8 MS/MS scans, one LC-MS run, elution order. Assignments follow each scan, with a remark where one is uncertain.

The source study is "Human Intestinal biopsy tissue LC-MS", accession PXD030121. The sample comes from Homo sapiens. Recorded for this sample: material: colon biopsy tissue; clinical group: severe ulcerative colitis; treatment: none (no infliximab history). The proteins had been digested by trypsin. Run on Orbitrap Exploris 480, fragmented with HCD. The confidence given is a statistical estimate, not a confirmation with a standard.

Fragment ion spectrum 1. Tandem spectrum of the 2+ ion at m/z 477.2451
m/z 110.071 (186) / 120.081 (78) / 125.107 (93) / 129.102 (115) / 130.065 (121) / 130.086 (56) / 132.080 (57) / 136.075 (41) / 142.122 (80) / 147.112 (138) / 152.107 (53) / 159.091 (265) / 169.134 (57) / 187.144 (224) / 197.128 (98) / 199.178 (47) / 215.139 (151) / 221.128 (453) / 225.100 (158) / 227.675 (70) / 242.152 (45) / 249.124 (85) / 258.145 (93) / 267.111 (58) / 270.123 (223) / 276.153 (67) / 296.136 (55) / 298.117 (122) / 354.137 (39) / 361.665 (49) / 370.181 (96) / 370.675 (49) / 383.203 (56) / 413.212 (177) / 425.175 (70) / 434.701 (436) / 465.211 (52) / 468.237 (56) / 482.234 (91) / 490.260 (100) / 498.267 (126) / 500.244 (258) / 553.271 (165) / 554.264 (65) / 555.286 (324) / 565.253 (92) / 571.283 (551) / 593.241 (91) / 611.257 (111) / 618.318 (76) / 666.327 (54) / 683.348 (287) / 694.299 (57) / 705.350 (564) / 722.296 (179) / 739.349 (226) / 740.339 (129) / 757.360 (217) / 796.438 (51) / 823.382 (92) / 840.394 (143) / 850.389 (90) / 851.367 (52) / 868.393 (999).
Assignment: LT[-18.0106]WASHEK
Probability correct: 45%
Other contenders: LTWAS[-18.0106]HEK (confidence 20%)
Peak identities (first sequence): 571.283 (y5); 159.091 (imm. W); 500.244 (y4); 739.349 (y6-H2O); 757.360 (y6); 110.071 (imm. H); 413.212 (y3); 553.271 (y5-H2O); 840.394 (y7); 147.112 (y1); 740.339 (y6-NH3); 129.102 (y1-H2O); 197.128 (b2); 370.181 (y6-H2O^2); 258.145 (y2-H2O); 482.234 (y4-H2O); 425.175 (int ASHE); 276.153 (y2); 169.134 (a2); 468.237 (p-H2O^2); 130.086 (y1-NH3); 383.203 (b3); 296.136 (int ASH); 370.675 (y6-NH3^2); 354.137 (int SHE)

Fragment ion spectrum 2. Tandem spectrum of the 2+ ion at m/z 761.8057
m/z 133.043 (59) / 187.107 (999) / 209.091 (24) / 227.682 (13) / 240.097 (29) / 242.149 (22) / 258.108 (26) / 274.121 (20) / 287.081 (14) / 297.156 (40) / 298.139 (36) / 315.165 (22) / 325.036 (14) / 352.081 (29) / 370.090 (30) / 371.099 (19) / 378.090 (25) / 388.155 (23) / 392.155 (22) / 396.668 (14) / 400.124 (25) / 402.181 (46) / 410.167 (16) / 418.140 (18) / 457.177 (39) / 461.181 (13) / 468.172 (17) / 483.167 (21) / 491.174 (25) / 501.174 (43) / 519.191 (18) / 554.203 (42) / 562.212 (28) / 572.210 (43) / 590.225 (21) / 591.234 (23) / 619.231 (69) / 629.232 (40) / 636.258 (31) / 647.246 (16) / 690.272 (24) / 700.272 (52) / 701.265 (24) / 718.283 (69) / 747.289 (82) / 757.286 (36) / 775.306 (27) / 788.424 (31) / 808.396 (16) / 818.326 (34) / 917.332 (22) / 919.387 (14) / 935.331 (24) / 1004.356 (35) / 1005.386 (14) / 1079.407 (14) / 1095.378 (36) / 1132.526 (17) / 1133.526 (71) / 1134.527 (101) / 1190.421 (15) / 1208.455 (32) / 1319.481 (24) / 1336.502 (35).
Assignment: EQC[+57.0215]TAGAGC[+57.0215]C[+57.0215]LQPA
Probability correct: 99%
Calculated mass: 1521.6010 Da
Intensity explained: 69%
Peptide ends: one end was not made by the enzyme
Order taken from the database: E1-Q2, P13-A14
Peak identities: 187.107 (y2); 718.283 (b7); 133.043 (imm. C(cam)); 700.272 (b7-H2O); 402.181 (int C[+57.0215]LQ); 501.174 (b4-H2O); 572.210 (b5-H2O); 629.232 (b6-H2O); 297.156 (y3-H2O); 298.139 (y3-NH3); 1095.378 (b10); 757.286 (b8-H2O); 1336.502 (b12); 1208.455 (b11); 240.097 (b2-H2O); 562.212 (int C[+57.0215]C[+57.0215]LQ); 775.306 (b8); 258.108 (b2); 491.174 (int GC[+57.0215]C[+57.0215]L); 378.090 (int GC[+57.0215]C[+57.0215]); 400.124 (b3-H2O); 935.331 (b9); 701.265 (b7-NH3); 1319.481 (b12-NH3); 917.332 (b9-H2O); 242.149 (int LQ); 315.165 (y3); 590.225 (b5); 274.121 (int C[+57.0215]L); 418.140 (b3); 519.191 (b4); 647.246 (b6); 1190.421 (b11-H2O); 461.181 (int QC[+57.0215]TA)

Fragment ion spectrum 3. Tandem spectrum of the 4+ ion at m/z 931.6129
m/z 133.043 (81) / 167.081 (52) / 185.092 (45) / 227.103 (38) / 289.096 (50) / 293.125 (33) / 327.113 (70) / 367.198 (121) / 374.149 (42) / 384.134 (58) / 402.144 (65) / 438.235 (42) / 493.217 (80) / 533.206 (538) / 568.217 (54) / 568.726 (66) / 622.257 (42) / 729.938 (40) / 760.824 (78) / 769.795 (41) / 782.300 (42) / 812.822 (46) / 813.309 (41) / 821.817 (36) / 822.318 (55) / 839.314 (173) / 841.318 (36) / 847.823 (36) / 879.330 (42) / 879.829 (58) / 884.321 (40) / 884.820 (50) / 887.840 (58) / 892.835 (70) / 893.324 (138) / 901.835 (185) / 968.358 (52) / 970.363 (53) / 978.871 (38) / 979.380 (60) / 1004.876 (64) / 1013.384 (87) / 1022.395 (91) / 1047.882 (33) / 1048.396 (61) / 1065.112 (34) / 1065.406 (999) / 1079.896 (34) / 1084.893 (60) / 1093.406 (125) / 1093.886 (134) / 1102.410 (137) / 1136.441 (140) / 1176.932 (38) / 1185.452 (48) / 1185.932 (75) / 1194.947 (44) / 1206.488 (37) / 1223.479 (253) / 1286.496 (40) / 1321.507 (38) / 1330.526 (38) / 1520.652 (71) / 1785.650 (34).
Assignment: QC[+57.0215]PAHSHYELC[+57.0215]GDSC[+57.0215]PGSC[+57.0215]PSLSAPEGC[+57.0215]ESAC[+57.0215]R
Probability correct: 90%
Calculated mass: 3722.4371 Da
Intensity explained: 79%
Peptide ends: one end was not made by the enzyme
Order taken from the database: Q1-C2, P3-S14, P16-G17, P20-L22, S30-R33
Peak identities: 1065.406 (y9); 533.206 (y9^2); 1223.479 (y11); 901.835 (b15^2); 839.314 (y7); 1136.441 (y10); 893.324 (b15-NH3^2); 1102.410 (b19^2); 1093.886 (b19-NH3^2); 1093.406 (b9-NH3); 1022.395 (b18^2); 1013.384 (b18-H2O^2); 133.043 (imm. C(cam)); 493.217 (y4); 760.824 (y14^2); 1185.932 (b21-NH3^2); 1520.652 (y14); 892.835 (b15-H2O^2); 568.726 (y10^2); 402.144 (int SC[+57.0215]PG); 1048.396 (y9-NH3); 979.380 (b17^2 isotope); 822.318 (b14^2 isotope); 970.363 (b17-NH3^2); 167.081 (int PS-H2O); 968.358 (y8); 289.096 (b2); 1185.452 (b21-H2O^2); 812.822 (b14-H2O^2); 185.092 (int PS); 782.300 (y6); 622.257 (y5); 813.309 (b14-NH3^2); 769.795 (b13-NH3^2); 1321.507 (b24-NH3^2); 227.103 (int PE); 978.871 (b17^2); 1206.488 (b10-NH3); 821.817 (b14^2); 1785.650 (b15-NH3)

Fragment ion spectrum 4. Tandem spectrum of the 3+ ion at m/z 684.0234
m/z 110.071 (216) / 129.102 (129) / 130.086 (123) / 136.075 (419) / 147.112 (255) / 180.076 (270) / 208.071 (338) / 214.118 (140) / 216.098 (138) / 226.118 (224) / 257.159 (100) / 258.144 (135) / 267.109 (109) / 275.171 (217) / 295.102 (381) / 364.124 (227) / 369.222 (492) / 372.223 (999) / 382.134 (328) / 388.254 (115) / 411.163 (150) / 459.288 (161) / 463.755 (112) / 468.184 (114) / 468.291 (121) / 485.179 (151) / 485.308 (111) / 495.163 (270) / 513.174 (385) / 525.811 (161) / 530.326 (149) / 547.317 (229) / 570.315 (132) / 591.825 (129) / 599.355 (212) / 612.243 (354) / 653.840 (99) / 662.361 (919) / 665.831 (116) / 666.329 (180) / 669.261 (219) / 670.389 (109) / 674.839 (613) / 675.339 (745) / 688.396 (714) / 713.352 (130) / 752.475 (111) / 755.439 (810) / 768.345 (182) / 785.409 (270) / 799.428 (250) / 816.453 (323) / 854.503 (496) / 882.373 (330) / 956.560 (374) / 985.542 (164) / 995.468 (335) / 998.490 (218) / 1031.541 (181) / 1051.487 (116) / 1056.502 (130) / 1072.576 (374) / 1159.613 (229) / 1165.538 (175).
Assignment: ISQK[+43.0058]GLDYASQQGTAALQK
Probability correct: 45%
Other contenders: [+43.0058]-ISQKGLDYASQQGTAALQK (confidence 40%)
Peak identities (first sequence): 688.396 (y7); 136.075 (imm. Y); 816.453 (y8); 785.409 (b7); 147.112 (y1); 799.428 (y8-NH3); 275.171 (y2); 1031.541 (y10); 459.288 (y4); 530.326 (y5); 258.144 (y2-NH3); 129.102 (y1-H2O); 130.086 (y1-NH3); 388.254 (y3); 463.755 (y9-H2O^2); 670.389 (b6); 257.159 (y2-H2O)

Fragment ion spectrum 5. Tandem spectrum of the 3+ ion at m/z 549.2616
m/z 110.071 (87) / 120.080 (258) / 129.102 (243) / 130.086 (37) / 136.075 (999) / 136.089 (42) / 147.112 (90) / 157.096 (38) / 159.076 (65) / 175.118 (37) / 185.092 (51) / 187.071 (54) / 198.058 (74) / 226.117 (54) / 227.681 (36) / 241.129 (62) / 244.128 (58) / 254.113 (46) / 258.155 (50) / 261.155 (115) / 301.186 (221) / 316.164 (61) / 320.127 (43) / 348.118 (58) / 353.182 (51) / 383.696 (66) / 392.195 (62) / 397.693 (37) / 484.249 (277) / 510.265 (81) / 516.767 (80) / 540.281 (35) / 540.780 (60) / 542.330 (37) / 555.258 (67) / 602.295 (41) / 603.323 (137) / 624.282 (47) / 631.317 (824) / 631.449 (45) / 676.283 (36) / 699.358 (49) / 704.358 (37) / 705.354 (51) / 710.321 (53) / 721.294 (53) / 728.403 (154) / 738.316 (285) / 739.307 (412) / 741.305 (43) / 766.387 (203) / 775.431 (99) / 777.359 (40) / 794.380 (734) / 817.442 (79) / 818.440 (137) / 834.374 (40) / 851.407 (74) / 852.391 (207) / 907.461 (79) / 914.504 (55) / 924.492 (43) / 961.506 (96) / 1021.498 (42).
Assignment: unassigned

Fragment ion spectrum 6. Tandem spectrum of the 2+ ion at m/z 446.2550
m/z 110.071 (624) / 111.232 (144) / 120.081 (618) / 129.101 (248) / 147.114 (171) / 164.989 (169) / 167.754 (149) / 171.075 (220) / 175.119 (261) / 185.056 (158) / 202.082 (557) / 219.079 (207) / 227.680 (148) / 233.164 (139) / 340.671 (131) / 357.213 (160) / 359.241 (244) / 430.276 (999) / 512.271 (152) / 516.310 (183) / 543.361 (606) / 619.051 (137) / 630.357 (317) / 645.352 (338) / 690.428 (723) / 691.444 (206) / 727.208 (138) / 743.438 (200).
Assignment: SNFLALAR
Probability correct: 99%
Calculated mass: 890.4974 Da
Intensity explained: 50%
Peptide ends: one end was not made by the enzyme
Order taken from the database: S1-N2, L6-A7
Peak identities: 430.276 (y4); 690.428 (y6); 120.081 (imm. F); 543.361 (y5); 202.082 (b2); 175.119 (y1); 359.241 (y3); 185.056 (b2-NH3)

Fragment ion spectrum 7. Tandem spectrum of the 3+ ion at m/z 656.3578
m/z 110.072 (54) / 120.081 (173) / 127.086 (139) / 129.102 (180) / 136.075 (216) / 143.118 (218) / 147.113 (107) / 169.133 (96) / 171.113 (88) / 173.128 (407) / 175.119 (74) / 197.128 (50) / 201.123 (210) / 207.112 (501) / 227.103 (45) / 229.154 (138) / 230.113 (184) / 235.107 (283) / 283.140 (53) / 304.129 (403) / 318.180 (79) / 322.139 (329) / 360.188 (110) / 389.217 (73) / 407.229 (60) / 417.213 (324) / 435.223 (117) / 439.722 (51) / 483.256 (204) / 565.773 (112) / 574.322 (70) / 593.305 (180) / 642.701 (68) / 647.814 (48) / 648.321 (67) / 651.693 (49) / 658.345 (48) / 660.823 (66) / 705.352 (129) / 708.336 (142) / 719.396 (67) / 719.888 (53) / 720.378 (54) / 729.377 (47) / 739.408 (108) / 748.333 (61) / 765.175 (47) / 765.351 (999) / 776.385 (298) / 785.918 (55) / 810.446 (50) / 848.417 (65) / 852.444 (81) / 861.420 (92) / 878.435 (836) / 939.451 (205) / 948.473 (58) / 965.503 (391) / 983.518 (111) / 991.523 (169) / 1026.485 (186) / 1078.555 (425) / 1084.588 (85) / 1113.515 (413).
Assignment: GISTK[+43.0058]PVYIPEVELNHK
Probability correct: 35%
Peak identities: 965.503 (y8); 143.118 (a2); 136.075 (imm. Y); 483.256 (y8^2); 129.102 (y1-H2O); 739.408 (y6); 147.113 (y1); 171.113 (b2); 719.396 (y12^2); 948.473 (y8-NH3); 720.378 (b13-NH3^2); 110.072 (imm. H); 719.888 (b13-H2O^2)

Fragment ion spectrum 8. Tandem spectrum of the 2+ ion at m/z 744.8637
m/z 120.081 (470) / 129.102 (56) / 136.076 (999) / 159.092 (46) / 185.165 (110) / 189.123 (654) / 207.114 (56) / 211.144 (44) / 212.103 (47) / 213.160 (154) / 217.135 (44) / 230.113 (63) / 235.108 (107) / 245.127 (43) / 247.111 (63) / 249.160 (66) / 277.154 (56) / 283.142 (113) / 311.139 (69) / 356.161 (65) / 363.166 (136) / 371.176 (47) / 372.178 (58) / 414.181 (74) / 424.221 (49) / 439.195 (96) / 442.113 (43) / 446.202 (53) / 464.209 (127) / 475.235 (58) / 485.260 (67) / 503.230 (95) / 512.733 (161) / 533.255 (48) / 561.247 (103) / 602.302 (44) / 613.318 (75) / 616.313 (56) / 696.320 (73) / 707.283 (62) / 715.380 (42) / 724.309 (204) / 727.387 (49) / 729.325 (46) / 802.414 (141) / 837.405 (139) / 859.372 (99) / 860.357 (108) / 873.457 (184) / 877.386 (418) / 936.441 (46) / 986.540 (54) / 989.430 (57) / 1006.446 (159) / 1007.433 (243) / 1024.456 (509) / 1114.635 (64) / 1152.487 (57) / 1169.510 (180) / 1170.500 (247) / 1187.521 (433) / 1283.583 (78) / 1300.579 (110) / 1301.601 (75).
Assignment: YAQTPANMFYIVA
Probability correct: 99%
Calculated mass: 1487.7119 Da
Intensity explained: 73%
Peptide ends: one end was not made by the enzyme
Order taken from the database: Y1-A2, P5-M8, V12-A13
Peak identities: 136.076 (imm. Y); 189.123 (y2); 1024.456 (b9); 120.081 (imm. F); 1187.521 (b10); 877.386 (b8); 1170.500 (b10-NH3); 1007.433 (b9-NH3); 724.309 (int PANMFY); 1169.510 (b10-H2O); 1006.446 (b9-H2O); 213.160 (int IV); 363.166 (b3); 464.209 (b4); 283.142 (int PAN); 185.165 (int IV-CO); 860.357 (b8-NH3); 235.108 (b2); 561.247 (int PANMF); 859.372 (b8-H2O); 1283.583 (b11-NH3); 414.181 (int PANM); 311.139 (int FY); 249.160 (int YI-CO); 230.113 (int QT); 207.114 (a2); 277.154 (int YI); 446.202 (b4-H2O); 424.221 (int FYI); 212.103 (int QT-H2O); 729.325 (b7-NH3)